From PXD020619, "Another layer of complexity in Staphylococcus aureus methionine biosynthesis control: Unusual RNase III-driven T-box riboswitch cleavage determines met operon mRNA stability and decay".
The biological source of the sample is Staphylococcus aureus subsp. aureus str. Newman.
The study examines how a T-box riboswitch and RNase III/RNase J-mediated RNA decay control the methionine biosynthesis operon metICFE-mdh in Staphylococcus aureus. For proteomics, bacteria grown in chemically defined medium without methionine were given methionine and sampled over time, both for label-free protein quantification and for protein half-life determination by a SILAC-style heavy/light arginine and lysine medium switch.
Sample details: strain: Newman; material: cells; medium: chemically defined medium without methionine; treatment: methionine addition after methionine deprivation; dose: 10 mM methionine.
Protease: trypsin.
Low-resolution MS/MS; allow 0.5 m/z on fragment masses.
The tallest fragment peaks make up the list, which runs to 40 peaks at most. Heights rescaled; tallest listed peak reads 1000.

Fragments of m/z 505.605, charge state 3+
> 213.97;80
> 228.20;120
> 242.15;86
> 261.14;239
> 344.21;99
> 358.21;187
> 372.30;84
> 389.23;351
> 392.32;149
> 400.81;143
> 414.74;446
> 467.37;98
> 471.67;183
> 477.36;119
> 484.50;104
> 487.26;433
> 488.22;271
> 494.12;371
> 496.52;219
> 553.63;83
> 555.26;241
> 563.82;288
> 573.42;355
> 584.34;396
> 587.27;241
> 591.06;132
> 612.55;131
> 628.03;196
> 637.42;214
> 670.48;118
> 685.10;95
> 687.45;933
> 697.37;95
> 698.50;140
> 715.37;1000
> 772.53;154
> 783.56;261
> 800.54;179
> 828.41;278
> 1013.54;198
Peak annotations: y2 261.14, y3 389.23, y5 573.42, y6 687.45, y6^2 344.21, y7 800.54, y7^2 400.81, y11^2 637.42, b2 242.15, b5 584.34, b6 715.37, b6^2 358.21, b7 828.41, b7^2 414.74, b8^2 471.67, b9 1013.54, b10^2 563.82, b11^2 628.03, b12^2 685.10, b6-H2O 697.37
Putative peptide: (cam)-LAVNEMLNAIQNK
Match confidence: likely
Next best: none found
Precursor neutral mass: 1513.793 Da